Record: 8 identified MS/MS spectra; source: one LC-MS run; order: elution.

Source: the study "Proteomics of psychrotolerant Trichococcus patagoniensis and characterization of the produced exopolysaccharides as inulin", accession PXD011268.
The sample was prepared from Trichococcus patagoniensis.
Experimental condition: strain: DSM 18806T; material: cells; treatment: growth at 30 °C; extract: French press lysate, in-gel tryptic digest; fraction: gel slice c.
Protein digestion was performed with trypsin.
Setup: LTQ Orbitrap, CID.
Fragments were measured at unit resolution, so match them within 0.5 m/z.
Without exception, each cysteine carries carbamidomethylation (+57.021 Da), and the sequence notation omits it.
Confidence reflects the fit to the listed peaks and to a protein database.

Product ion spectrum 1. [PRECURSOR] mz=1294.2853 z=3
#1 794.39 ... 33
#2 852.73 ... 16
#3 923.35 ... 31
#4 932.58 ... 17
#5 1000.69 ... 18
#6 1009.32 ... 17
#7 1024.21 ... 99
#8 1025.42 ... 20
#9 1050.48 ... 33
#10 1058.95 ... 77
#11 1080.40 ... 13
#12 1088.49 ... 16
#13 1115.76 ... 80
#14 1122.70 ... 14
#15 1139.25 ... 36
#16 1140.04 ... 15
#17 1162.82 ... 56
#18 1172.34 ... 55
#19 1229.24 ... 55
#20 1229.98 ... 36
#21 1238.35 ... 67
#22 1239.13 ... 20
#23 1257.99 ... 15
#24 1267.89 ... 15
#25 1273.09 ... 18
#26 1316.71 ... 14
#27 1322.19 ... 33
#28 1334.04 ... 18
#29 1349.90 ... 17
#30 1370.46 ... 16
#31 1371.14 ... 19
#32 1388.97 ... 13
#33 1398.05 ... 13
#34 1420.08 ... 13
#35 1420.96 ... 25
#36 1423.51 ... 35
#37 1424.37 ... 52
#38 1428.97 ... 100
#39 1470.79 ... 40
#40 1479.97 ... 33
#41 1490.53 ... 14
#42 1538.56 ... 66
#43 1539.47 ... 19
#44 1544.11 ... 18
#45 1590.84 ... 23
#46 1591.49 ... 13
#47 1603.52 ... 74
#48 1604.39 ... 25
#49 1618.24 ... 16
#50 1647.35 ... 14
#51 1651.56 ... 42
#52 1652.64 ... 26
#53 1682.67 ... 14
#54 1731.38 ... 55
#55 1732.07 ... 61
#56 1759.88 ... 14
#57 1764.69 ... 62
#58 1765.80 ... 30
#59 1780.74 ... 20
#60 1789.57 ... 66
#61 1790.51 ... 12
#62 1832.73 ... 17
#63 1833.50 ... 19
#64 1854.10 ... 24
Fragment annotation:
mz,ion
794.39,y6
923.35,y7 +E
1024.21,y8 +T
1238.35,y10 +DV
1423.51,y12 +GQ
1538.56,y13 +D
1651.56,y14 +L
1764.69,y15 +L
932.58,y16++ +V
1590.84,y28++
1647.35,y29++ +I
1490.53,b14
1603.52,b15 +I
852.73,b16++ +T
1832.73,b17 +Q
1009.32,b19++ +GQ
1058.95,b20++ +V
1115.76,b21++ +L
1172.34,b22++ +L
1229.98,b23++ +D
1257.99,b24++ +G
1322.19,b25++ +Q
1428.97,b27++ +DV
1479.97,b28++ +T
1544.11,b29++ +E
1618.24,b30++ +M[+15.9949]
1732.07,b32++ +EV
1789.57,b33++ +D
1854.10,b34++ +E
1470.79,b28-H2O++
1139.25,y20++ or b11
1420.08,y25++ or b27-H2O++
1682.67,y30++ or b31++
1539.47,y13 iso1
1604.39,b15 iso1
1652.64,y14 iso1
1765.80,y15 iso1
Peptide: STLSQAIM[+15.9949]GHPSYTITQGQVLLDGQDVTEM[+15.9949]EVDER
Confidence: 0.99
PTMs: oxidation on M8 and oxidation on M30; Elemental formula: C162H262N44O62S2; Backbone bonds with an ion: 20 of 34; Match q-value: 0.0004; Protein: Iron-regulated ABC transporter ATPase subunit SufC (C8U37_1126, A0A2T5IIU6); Protein's organism: Trichococcus patagoniensis; Precursor neutral mass: 3879.834 Da

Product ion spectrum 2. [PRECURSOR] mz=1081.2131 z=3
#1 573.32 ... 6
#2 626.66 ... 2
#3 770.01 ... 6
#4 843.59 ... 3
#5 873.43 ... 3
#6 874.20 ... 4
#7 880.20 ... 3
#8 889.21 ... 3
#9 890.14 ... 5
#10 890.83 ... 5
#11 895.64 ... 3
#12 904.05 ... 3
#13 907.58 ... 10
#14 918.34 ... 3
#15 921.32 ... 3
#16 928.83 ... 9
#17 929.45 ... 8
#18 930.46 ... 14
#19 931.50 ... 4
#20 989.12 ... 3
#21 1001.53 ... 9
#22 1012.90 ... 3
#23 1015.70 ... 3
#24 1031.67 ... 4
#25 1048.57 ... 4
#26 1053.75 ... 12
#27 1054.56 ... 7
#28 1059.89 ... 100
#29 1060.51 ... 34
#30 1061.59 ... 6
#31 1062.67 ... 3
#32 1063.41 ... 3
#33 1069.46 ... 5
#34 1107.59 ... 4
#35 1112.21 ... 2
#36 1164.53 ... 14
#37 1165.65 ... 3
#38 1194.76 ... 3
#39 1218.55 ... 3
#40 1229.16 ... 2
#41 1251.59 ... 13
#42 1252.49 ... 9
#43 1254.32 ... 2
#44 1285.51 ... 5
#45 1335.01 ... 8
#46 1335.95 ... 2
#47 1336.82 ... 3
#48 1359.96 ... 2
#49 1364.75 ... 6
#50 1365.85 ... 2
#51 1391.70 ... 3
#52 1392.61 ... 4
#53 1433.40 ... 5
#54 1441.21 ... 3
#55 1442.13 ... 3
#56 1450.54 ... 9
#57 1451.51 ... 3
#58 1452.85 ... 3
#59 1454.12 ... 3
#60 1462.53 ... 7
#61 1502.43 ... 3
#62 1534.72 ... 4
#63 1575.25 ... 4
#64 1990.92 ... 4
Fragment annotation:
mz,ion
573.32,y5
873.43,y8 +GKD
930.46,y9 +G
1001.53,y10 +A
1164.53,y11 +Y
1251.59,y12 +S
1364.75,y13 +I
770.01,y15++ +SS
1285.51,y23++
1392.61,y25++ +TL
928.83,y25+++
1450.54,y26++ +D
1218.55,b11
1462.53,b13 +ED
1990.92,b18
1335.01,b25++
1391.70,b26++ +I
1442.13,b27++ +T
1441.21,y26-H2O++
931.50,y9 iso1
1165.65,y11 iso1
1252.49,y12 iso1
1365.85,y13 iso1
Peptide: GTIADTLNEM[+15.9949]REDLQSSISYAGGKDITAIR
Confidence: 0.99
PTMs: oxidation on M10; Elemental formula: C135H225N39O51S; Backbone bonds with an ion: 15 of 29; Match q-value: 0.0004; Protein: GMP reductase (guaC, A0A2T5IK28); Protein's organism: Trichococcus patagoniensis; Precursor neutral mass: 3240.617 Da

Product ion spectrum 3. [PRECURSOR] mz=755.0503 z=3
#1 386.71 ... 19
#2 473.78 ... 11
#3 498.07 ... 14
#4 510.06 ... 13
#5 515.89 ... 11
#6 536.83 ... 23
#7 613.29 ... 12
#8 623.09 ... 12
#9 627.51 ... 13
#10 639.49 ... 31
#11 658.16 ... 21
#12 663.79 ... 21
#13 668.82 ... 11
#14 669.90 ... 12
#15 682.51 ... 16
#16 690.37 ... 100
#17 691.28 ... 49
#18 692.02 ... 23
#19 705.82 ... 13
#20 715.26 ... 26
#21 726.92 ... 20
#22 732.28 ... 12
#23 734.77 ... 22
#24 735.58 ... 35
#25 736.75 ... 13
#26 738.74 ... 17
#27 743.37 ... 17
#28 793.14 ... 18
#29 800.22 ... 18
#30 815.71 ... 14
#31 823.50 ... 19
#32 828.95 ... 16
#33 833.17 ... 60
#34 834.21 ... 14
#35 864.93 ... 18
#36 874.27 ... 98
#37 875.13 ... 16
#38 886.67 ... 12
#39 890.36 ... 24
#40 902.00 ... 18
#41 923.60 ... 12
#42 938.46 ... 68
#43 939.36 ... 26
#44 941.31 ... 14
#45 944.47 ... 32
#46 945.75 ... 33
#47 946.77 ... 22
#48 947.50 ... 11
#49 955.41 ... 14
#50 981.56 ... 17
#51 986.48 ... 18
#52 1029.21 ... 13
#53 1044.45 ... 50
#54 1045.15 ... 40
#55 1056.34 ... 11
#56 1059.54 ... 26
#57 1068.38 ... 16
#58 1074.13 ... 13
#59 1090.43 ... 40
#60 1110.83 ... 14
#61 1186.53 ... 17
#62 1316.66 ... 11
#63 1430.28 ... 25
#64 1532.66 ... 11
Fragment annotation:
mz,ion
828.95,b16++
945.75,b18++ +FS
1045.15,b20++ +VV
726.92,b14-H2O++
986.48,b19-H2O++
Peptide: VGDIGHAIQTYVESEGFSVVR
Confidence: 0.90
PTMs: none; Elemental formula: C100H155N27O33; Backbone bonds with an ion: 3 of 20; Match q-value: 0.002; Protein: Methionine aminopeptidase (map, A0A2T5IQC2); Protein's organism: Trichococcus patagoniensis; Precursor neutral mass: 2262.129 Da

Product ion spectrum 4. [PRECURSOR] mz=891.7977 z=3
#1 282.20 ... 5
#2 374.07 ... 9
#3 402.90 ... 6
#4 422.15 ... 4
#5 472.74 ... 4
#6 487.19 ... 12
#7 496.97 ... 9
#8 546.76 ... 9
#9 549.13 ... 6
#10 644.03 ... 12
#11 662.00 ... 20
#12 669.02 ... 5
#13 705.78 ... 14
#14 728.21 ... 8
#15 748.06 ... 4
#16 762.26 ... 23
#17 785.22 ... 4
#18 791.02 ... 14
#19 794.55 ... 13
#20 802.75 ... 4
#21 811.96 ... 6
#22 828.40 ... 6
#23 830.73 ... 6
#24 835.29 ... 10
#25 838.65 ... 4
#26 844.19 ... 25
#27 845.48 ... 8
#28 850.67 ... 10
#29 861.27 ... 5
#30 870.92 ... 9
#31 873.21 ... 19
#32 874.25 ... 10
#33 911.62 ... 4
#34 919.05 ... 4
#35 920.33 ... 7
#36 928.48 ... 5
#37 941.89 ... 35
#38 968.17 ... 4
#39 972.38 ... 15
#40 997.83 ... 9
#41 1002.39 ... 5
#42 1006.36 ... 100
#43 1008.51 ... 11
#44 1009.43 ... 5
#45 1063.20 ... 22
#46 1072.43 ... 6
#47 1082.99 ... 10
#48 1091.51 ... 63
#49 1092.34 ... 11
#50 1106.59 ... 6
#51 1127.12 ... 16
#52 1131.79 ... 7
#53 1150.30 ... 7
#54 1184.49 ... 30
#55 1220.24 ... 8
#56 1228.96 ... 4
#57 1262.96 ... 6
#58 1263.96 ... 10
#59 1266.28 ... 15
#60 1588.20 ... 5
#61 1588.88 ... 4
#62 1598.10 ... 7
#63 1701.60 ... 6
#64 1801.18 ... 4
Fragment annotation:
mz,ion
873.21,y8
972.38,y9 +V
705.78,y13++
762.26,y14++ +I
941.89,y17++ +VIM[+15.9949]
1006.36,y18++ +E
1063.20,y19++ +I
1091.51,y20++ +G
728.21,y20+++
1127.12,y21++ +A
1184.49,y22++ +D
1266.28,y23++ +Y
549.13,b6
662.00,b7 +I
791.02,b8 +E
1150.30,b11 +VIM[+15.9949]
794.55,b15++
1701.60,b16 +I
1263.96,b24++
402.90,b4-H2O
644.03,b7-H2O or y6-NH3
1082.99,y20-NH3++ or y20-H2O++
874.25,y8 iso1
Peptide: AAYDAGIEVIM[+15.9949]IPDLIVPDDEAKAK
Confidence: 0.99
PTMs: oxidation on M11; Elemental formula: C119H193N27O40S; Backbone bonds with an ion: 13 of 24; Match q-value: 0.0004; Protein: HAD superfamily hydrolase (TIGR01509 family)/HAD superfamily hydrolase (TIGR01549 family) (C8U37_101150, A0A2T5IR54); Protein's organism: Trichococcus patagoniensis; Precursor neutral mass: 2672.371 Da

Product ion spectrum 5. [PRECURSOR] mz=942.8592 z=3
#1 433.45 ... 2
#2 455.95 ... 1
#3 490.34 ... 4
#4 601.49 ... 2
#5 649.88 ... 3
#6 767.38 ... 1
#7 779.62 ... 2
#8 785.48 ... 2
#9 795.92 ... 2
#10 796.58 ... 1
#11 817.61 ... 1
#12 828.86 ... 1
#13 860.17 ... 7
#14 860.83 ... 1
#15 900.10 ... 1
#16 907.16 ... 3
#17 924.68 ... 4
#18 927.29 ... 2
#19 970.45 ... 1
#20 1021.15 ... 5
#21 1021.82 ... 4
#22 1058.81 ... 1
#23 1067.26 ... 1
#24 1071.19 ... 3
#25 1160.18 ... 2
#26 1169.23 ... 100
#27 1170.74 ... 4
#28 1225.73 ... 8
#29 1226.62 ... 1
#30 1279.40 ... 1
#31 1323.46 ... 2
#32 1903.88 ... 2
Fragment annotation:
mz,ion
1021.82,y18++
1169.23,y21++ +PVV
860.17,y23+++ +KL
490.34,b4
785.48,b7 +PVV
Peptide: TFKLPVVPANMQTILDEELAEKLAR
Confidence: 0.90
PTMs: none; Elemental formula: C127H212N32O38S; Backbone bonds with an ion: 3 of 24; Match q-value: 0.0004; Protein: GMP reductase (guaC, A0A2T5IK28); Protein's organism: Trichococcus patagoniensis; Precursor neutral mass: 2825.556 Da

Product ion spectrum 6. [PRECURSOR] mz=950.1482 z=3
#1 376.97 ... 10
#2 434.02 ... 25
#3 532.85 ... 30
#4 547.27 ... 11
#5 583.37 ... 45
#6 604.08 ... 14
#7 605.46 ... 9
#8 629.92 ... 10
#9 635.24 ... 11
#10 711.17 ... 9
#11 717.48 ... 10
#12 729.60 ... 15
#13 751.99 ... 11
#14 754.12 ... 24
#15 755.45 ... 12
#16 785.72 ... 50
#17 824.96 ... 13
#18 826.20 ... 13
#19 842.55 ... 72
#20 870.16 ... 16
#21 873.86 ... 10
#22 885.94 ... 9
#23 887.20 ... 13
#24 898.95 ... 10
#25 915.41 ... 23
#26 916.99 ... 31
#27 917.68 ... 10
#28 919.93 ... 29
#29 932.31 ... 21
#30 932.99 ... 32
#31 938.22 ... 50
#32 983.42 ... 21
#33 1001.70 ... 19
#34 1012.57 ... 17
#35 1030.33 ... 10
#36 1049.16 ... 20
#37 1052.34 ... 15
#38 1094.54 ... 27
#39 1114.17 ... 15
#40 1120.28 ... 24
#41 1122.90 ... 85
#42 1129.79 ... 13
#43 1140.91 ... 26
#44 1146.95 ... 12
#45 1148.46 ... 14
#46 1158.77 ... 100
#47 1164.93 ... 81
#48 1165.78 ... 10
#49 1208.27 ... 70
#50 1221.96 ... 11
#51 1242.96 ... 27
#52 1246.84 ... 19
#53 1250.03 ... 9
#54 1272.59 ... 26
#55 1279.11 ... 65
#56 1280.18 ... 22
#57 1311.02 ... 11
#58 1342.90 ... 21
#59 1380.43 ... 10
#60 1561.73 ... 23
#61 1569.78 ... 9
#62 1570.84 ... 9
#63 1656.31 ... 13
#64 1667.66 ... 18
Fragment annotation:
mz,ion
434.02,y4
532.85,y5 +V
604.08,y6 +A
717.48,y7 +I
1030.33,y10 +LAE
1569.78,y15
785.72,y15++
842.55,y16++ +N
898.95,y17++ +I
1012.57,y19++ +IN
754.12,b6
938.22,b8 +AI
1052.34,b9 +N
583.37,b10++ +I
1561.73,b14
1001.70,b18++
1122.90,b20++ +EI
1158.77,b21++ +A
1208.27,b22++ +V
1272.59,b23++ +E
1148.46,b10-NH3
1570.84,y15 iso1
Peptide: FLFADCAININPNAQELAEIAVESAK
Confidence: 0.99
PTMs: only the fixed ones; Elemental formula: C126H198N32O41S; Backbone bonds with an ion: 14 of 25; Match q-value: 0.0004; Protein: Phosphate acetyltransferase (C8U37_12332, A0A2T5IBR3); Protein's organism: Trichococcus patagoniensis; Precursor neutral mass: 2847.423 Da

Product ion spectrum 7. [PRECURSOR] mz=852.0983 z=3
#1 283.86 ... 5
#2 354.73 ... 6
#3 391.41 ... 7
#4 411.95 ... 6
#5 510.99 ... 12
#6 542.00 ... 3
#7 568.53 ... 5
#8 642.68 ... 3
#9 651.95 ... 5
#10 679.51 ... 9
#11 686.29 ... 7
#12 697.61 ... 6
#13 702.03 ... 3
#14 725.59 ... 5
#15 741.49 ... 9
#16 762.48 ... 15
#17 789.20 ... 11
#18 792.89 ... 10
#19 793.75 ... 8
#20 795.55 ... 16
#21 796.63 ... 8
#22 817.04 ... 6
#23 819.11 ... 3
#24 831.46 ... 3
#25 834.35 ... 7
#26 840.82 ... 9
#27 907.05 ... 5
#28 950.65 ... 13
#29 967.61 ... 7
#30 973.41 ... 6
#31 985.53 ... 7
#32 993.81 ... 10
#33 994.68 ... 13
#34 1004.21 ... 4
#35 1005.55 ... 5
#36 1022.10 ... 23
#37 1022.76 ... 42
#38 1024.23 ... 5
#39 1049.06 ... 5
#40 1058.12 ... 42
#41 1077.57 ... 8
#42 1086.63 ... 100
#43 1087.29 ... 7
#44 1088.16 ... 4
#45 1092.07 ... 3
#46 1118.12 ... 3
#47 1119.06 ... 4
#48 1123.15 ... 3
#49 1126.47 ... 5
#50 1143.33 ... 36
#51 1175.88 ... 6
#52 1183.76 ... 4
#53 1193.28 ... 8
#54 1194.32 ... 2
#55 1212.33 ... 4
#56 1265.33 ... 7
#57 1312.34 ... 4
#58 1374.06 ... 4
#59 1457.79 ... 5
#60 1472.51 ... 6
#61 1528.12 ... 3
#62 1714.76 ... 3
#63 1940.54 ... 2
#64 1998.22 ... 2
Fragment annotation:
mz,ion
686.29,y12++
950.65,y17++
993.81,y18++ +S
1022.76,y19++ +G
1058.12,y20++ +A
1086.63,y21++ +G
1143.33,y22++ +L
762.48,y22+++
795.55,y23+++ +V
679.51,y6-H2O
1049.06,y20-H2O++
1077.57,y21-H2O++
Peptide: VAVLGAGSWGTALSMVLDENGHDVR
Confidence: 0.90
PTMs: none; Elemental formula: C110H176N32O36S; Backbone bonds with an ion: 8 of 24; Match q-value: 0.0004; Protein: Glycerol-3-phosphate dehydrogenase [NAD(P)+] (gpsA, A0A2T5IME9); Protein's organism: Trichococcus patagoniensis; Precursor neutral mass: 2553.273 Da

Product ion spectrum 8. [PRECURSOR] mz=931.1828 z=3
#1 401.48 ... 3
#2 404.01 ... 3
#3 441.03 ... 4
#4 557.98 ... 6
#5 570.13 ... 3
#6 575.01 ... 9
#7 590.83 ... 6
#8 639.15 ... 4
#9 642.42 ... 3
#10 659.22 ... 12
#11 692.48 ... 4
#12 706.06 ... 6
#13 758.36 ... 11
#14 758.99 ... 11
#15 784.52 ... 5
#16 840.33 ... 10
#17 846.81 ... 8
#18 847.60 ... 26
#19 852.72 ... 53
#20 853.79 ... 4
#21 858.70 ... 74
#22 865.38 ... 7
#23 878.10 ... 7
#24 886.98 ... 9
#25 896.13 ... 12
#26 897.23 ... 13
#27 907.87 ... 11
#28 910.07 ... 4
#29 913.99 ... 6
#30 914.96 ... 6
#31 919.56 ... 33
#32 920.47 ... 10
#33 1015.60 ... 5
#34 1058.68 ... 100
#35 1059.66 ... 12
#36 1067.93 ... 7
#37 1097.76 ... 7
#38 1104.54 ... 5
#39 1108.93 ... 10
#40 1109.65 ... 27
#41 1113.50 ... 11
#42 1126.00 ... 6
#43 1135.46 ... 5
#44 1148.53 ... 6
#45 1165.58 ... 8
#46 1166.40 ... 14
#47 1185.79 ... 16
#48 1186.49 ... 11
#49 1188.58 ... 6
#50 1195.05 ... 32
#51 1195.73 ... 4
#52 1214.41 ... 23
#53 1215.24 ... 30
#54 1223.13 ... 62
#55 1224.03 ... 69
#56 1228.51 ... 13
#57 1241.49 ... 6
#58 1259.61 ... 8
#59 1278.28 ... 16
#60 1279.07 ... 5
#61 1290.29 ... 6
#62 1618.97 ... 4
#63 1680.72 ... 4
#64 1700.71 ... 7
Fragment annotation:
mz,ion
758.36,y14++
840.33,y15++ +Y
1058.68,y19++
1108.93,y20++ +T
1166.40,y21++ +N
1195.05,y22++ +G
1223.13,y23++ +G
858.70,y24+++ +Q
907.87,y25+++ +F
404.01,b4
575.01,b6 +GN
1113.50,b11
1185.79,y22-H2O++
1214.41,y23-H2O++
1278.28,y24-H2O++
852.72,y24-H2O+++
659.22,b7-NH3
1259.61,b12-NH3
Peptide: AFQGGNTPLNIYGPVGIKEFVLTSLR
Confidence: 0.90
PTMs: none; Elemental formula: C129H203N33O36; Backbone bonds with an ion: 9 of 25; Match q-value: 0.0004; Protein: Ribonuclease Z (rnz, A0A2T5IKC1); Protein's organism: Trichococcus patagoniensis; Precursor neutral mass: 2790.527 Da